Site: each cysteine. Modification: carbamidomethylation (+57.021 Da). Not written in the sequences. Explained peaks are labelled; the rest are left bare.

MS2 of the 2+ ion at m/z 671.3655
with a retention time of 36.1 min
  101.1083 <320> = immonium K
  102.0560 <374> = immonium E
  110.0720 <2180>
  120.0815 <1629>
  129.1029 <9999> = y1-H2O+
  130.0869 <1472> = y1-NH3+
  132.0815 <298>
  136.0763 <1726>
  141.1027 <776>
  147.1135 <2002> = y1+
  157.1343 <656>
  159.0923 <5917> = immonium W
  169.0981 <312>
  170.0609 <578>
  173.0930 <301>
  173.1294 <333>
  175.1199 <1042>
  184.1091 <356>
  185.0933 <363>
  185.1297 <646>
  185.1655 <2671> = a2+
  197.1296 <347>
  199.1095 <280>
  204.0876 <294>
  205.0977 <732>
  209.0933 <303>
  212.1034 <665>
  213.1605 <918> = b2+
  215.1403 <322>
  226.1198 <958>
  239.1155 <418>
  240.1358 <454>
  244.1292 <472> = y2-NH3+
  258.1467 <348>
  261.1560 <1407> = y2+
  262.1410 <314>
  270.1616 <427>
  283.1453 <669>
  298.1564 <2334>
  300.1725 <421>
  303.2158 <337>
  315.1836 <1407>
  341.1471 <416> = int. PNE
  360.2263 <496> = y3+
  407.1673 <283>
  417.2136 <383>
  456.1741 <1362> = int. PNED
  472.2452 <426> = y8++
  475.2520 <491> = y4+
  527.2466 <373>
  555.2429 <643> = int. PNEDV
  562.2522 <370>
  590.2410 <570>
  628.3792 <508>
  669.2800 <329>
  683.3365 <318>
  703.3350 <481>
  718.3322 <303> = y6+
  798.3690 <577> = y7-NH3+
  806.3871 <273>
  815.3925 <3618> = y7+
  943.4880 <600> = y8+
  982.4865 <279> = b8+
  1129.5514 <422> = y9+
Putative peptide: VLWKPNEDVNK (confidence 0.99)
Modified residues: none
Elemental formula: C61H96N16O18
Monoisotopic mass: 1340.7089 Da
Explained intensity: 57%
Cleavages seen: 8 of 10
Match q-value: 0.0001
Protein's organism: Kuenenia stuttgartiensis
Neutral mass: 1340.716 Da
Order not fixed by the main ion series: V1-L2, N6-E7

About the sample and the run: The study covers Candidatus Kuenenia stuttgartensis and Candidatus Brocadia sapporoensis. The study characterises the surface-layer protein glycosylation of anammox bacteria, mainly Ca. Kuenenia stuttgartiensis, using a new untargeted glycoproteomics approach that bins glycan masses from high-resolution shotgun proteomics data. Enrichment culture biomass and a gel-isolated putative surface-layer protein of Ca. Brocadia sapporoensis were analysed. Sample conditions: material: enrichment culture biomass. Cleavage enzyme: trypsin. MS2 spectra: HCD, acquired on Q Exactive.